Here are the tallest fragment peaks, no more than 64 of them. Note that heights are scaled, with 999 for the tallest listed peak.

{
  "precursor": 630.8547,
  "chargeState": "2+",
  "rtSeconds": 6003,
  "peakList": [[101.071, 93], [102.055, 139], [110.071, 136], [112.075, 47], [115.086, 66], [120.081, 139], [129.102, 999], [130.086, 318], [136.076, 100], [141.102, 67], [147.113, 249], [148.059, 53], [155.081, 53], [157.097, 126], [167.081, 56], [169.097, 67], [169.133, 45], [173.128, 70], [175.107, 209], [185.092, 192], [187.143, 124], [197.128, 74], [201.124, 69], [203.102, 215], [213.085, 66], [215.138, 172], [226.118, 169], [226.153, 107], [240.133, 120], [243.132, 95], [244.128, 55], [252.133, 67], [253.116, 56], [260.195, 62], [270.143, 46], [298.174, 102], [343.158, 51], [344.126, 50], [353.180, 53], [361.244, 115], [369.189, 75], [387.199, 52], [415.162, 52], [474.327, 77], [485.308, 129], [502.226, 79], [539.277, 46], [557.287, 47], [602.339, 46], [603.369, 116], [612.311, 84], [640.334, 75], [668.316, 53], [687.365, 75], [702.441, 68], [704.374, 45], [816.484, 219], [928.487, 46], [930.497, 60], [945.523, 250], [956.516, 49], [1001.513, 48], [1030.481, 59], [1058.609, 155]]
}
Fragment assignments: 147.113: y1 +K | 260.195: y2 +I | 361.244: y3 +T | 474.327: y4 +I | 603.369: y5 +E | 702.441: y6 +V | 816.484: y7 +N | 945.523: y8 +E | 1058.609: y9 +I | 203.102: b2 +TT | 1001.513: b9 | 129.102: y1-H2O | 130.086: y1-NH3 | 928.487: y8-NH3 | 185.092: b2-H2O | 298.174: b3-H2O | 640.334: b6-H2O | 175.107: a2 | 343.158: internal-ENV | 102.055: imm(E)
Assignment: TTIENVEITIK - very high
Chemical formula: C55H97N13O20
Calculated monoisotopic mass: 1259.6973 Da
Precursor mass error: -1.9 ppm
Cleavages seen: 9 of 10
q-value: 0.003
Neutral mass: 1259.695 Da
Peptide ends: one end was not made by the enzyme

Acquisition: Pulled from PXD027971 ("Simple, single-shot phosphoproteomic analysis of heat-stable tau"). The study covers Macaca mulatta and Rattus norvegicus. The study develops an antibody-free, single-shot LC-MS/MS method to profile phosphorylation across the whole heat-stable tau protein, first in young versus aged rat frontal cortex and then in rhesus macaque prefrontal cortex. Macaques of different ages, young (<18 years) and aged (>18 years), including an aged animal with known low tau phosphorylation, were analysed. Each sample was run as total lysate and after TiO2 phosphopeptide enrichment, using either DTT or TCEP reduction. Recorded for this sample: material: dorsolateral prefrontal cortex; time: 19.5 years of age; age group: aged, low tau phosphorylation; extract: heat-stable fraction, total lysate (unenriched). Peptides were generated by digestion with trypsin. Acquisition was done on Q Exactive.